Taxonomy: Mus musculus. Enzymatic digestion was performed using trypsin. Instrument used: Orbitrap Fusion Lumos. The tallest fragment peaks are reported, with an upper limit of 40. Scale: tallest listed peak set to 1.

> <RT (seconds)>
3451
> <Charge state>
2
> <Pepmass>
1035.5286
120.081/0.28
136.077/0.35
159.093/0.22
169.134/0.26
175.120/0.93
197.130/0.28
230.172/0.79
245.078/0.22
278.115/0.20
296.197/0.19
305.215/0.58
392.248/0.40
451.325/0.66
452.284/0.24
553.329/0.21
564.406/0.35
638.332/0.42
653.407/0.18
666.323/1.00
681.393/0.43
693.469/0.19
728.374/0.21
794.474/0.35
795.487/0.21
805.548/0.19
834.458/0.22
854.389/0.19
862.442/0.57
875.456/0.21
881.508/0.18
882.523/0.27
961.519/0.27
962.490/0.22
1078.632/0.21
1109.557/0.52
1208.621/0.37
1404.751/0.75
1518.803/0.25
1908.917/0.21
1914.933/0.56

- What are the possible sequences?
  1) [+304.2071]-SC[+57.0215]NPVVFSFYNYLR, 99%

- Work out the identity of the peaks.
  [(120.081, "imm. F"), (136.077, "imm. Y"), (169.134, "internal-PV-CO"), (175.120, "y1"), (197.130, "internal-PV"), (278.115, "internal-YN"), (296.197, "internal-PVV"), (305.215, "whole tag"), (392.248, "b1"), (638.332, "a3"), (666.323, "b3"), (728.374, "y5"), (834.458, "a5"), (862.442, "b5"), (875.456, "y6"), (961.519, "b6"), (962.490, "y7"), (1109.557, "y8"), (1208.621, "y9"), (1404.751, "y11"), (1518.803, "y12")]